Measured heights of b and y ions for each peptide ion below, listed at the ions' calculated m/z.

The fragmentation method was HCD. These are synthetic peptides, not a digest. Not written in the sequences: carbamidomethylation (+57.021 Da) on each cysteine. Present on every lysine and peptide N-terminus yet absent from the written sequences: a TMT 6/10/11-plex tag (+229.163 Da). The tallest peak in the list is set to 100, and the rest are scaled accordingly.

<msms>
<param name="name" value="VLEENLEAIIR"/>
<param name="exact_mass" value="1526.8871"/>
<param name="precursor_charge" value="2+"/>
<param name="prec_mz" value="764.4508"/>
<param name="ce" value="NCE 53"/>
<x>175.12 288.20 329.24 401.29 442.32 472.32 571.37 601.37 700.41 714.45 814.45 828.49 927.53 957.54 1056.58</x>
<intensity>100 19 96 6 53 24 56 3 50 3 64 4 8 2 5</intensity>
<assignment>"y1" "y2" "b1" "y3" "b2" "y4" "b3" "y5" "b4" "y6" "b5" "y7" "b6" "y8" "b7"</assignment>
</msms>

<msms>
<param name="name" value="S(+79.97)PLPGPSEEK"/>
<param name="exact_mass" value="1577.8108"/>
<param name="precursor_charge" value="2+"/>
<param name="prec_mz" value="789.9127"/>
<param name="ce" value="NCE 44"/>
<x>376.28 397.17 409.73 486.76 505.32 607.31 634.36 721.39 818.45 875.47 972.52 1085.60 1182.66</x>
<intensity>100 71 13 9 57 7 24 28 46 47 97 7 7</intensity>
<assignment>"y1" "b1" "y5 2+" "y7 2+" "y2" "b3" "y3" "y4" "y5" "y6" "y7" "y8" "y9"</assignment>
</msms>

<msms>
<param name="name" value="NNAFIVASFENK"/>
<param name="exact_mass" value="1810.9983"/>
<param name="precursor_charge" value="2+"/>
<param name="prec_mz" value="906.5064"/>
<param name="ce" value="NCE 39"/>
<x>344.21 376.28 458.26 490.32 529.29 619.36 676.36 766.43 789.45 853.46 888.51 924.50 959.55 1023.57 1046.58 1136.65 1193.65 1283.72 1322.69 1354.76 1436.74 1468.80</x>
<intensity>38 33 51 42 72 21 100 18 68 31 39 41 19 31 10 17 2 10 6 5 2 3</intensity>
<assignment>"b1" "y1" "b2" "y2" "b3" "y3" "b4" "y4" "b5" "y5" "b6" "y6" "b7" "y7" "b8" "y8" "b9" "y9" "b10" "y10" "b11" "y11"</assignment>
</msms>

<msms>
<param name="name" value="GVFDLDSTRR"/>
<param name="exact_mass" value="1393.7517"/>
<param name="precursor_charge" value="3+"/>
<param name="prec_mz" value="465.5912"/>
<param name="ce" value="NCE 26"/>
<x>175.12 260.15 317.67 374.21 386.26 431.72 505.26 519.30 533.33 610.83 634.33 648.36 761.44 876.47</x>
<intensity>8 57 3 100 7 1 1 3 5 11 3 64 2 19</intensity>
<assignment>"y1" "y4 2+" "y5 2+" "y6 2+" "b2" "y7 2+" "y8 2+" "y4" "b3" "b9 2+" "y5" "b4" "b5" "b6"</assignment>
</msms>

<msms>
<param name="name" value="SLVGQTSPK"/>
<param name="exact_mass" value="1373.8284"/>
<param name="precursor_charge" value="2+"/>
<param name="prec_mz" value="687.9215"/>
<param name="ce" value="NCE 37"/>
<x>317.20 376.28 430.29 473.33 529.35 560.36 586.38 661.41 714.43 789.47 815.48 846.49 902.51 945.56 1058.64</x>
<intensity>47 23 72 100 51 28 18 31 26 9 20 52 28 24 8</intensity>
<assignment>"b1" "y1" "b2" "y2" "b3" "y3" "b4" "y4" "b5" "y5" "b6" "y6" "b7" "y7" "y8"</assignment>
</msms>

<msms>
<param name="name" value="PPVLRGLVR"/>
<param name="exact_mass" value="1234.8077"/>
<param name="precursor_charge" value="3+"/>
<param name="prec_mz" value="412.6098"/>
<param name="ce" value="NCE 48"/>
<x>175.12 274.19 300.70 327.22 357.24 387.27 396.77 424.28 425.28 444.29 455.30 523.34 636.43 849.55 909.60</x>
<intensity>100 10 1 35 2 5 15 9 12 34 9 35 8 9 3</intensity>
<assignment>"y1" "y2" "y5 2+" "b1" "y6 2+" "y3" "b5 2+" "b2" "b6 2+" "y4" "y8 2+" "b3" "b4" "b6" "y8"</assignment>
</msms>

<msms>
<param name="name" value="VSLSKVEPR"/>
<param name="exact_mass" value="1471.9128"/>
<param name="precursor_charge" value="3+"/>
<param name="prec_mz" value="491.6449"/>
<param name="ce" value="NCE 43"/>
<x>175.12 272.17 329.24 401.21 416.27 487.33 500.28 529.35 536.86 572.85 601.38 616.39 1144.69</x>
<intensity>39 100 12 1 11 27 2 6 8 5 11 4 2</intensity>
<assignment>"y1" "y2" "b1" "y3" "b2" "b5 2+" "y4" "b3" "b6 2+" "y8 2+" "b7 2+" "b4" "y8"</assignment>
</msms>